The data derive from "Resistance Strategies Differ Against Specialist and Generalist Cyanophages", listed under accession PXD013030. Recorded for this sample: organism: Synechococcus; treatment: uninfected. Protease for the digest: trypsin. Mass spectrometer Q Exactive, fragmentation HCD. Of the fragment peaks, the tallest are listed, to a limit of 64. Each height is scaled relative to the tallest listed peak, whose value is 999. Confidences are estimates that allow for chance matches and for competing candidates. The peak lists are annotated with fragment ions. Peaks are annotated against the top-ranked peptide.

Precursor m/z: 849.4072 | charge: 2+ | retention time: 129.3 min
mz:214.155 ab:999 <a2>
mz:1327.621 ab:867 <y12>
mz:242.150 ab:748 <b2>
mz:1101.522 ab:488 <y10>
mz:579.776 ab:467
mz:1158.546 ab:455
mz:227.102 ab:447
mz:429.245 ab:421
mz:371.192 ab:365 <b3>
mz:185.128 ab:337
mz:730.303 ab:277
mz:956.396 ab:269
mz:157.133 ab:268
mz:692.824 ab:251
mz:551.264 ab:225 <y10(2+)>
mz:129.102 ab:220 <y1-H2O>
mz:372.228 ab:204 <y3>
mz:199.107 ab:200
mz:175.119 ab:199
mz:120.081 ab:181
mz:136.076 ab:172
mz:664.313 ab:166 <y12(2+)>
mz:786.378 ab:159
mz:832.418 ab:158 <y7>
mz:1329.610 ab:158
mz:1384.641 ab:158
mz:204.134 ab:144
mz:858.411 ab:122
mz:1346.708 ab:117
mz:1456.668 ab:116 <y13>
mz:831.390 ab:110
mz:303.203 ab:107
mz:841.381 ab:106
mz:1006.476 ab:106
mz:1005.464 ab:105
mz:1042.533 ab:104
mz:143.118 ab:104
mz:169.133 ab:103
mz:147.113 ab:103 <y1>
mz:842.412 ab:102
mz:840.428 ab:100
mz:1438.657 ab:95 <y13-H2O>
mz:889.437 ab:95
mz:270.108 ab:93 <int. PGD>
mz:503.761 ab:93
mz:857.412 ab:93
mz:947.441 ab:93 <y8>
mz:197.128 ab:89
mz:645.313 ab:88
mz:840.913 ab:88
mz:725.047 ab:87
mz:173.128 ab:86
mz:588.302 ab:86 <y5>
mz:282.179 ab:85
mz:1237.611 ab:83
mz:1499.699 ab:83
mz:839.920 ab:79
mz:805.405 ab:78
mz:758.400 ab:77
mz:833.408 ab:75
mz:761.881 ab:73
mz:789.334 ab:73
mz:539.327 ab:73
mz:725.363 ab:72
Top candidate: [+57.0215]-ALEPEPGDMLTDPQK - 0.65; other - 0.35
Precursor neutral mass: 1696.800 Da